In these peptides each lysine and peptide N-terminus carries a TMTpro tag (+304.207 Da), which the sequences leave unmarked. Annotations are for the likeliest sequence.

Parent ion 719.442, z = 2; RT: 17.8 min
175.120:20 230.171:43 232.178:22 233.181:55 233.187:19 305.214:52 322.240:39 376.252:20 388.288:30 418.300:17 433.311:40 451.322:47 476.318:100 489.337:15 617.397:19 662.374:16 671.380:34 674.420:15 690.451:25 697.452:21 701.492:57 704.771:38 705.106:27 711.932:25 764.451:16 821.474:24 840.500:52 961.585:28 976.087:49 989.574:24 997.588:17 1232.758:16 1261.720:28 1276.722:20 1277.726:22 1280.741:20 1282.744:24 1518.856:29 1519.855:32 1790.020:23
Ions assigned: 451.322 [y1 +K] | 764.451 [y4 +PSE] | 821.474 [y5 +G] | 376.252 [b1 +A] | 489.337 [b2 +L] | 617.397 [b3 +Q] | 674.420 [b4 +G] | 433.311 [y1-H2O] | 840.500 [b6-H2O] | 305.214 [intact tag]
Shortlist:
1) ALQGPSEK | highly likely
Modifications: only the fixed ones
Intensity explained: 25%
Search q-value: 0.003
Protein's organism: Mus musculus
Observed mass: 1436.869 Da

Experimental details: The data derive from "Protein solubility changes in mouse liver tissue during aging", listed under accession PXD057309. Sample species: Mus musculus. The digest was prepared with trypsin. Data were collected with HCD fragmentation on Orbitrap Exploris 480.